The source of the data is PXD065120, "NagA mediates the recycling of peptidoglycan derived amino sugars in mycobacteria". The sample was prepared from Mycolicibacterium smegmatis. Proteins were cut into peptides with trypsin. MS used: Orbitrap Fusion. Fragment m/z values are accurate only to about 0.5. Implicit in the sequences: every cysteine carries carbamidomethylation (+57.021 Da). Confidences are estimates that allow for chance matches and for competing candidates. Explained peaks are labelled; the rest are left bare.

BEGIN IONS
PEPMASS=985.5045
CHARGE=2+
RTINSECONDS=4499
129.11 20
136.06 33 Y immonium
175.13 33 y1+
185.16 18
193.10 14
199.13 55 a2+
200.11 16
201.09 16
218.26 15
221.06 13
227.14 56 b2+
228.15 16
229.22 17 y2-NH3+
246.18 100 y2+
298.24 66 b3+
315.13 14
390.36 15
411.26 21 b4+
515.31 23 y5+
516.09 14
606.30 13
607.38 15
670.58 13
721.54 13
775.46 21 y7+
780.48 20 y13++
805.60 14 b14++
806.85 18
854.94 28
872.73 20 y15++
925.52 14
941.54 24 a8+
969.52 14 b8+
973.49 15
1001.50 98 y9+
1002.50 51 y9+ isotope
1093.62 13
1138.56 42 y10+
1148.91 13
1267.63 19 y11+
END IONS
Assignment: LLALYEEHPEFIGPDAR
Confidence in the match: 99%
Monoisotopic mass: 1968.9945 Da | Intensity explained: 69% | Cleavages seen: 11 of 16 | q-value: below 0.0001 | Protein: Methionine--tRNA ligase (metG, I7FSA8) | Measured neutral mass: 1968.994 Da